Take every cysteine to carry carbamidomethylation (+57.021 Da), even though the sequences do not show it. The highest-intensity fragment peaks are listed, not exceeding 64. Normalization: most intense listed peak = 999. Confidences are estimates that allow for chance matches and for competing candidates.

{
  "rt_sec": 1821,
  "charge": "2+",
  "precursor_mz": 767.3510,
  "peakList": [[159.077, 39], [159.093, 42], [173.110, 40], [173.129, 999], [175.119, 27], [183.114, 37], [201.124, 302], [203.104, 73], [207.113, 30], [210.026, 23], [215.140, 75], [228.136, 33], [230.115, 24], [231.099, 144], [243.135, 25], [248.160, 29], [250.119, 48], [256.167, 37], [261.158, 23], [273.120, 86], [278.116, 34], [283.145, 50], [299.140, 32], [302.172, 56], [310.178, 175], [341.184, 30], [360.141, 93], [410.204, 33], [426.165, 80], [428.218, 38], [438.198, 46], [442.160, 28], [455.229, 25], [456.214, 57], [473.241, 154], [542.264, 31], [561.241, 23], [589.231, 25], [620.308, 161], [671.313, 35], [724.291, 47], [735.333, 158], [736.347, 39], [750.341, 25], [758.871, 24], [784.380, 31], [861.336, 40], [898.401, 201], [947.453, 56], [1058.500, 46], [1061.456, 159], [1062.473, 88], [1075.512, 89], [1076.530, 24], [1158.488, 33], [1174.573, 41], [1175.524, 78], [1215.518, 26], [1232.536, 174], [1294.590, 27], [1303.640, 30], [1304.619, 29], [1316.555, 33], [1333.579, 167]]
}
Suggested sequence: SLTGNYYDFYYK
Probability: 99%
Mods: none
Precursor mass error: +3.3 ppm
Share of listed intensity explained: 69%
Bonds covered: 9 of 11
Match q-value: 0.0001
Ions assigned:
159.077 int(TG)
173.129 a2
183.114 b2-H2O
201.124 b2
215.140 int(LT)
250.119 int(NY-CO)
273.120 int(TGN)
278.116 int(NY)
302.172 b3
310.178 y2
341.184 b4-H2O
426.165 int(YDF)
442.160 int(YYD)
455.229 b5-H2O
456.214 b5-NH3
473.241 b5
589.231 int(YYDF)
620.308 y4
735.333 y5
898.401 y6
1061.456 b9
1158.488 y8-NH3
1175.524 y8
1215.518 y9-NH3
1232.536 y9
1316.555 y10-NH3
1333.579 y10

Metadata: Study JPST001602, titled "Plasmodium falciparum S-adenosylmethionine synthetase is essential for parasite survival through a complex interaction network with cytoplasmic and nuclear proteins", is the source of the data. Recorded for this sample: organism: Plasmodium falciparum; strain: NF54; extract: streptavidin pull-down of biotinylated proteins; method: nanoLC-MS/MS Orbitrap Exploris 480 DDA positive mode. The proteins were cleaved with trypsin. Ions fragmented via HCD.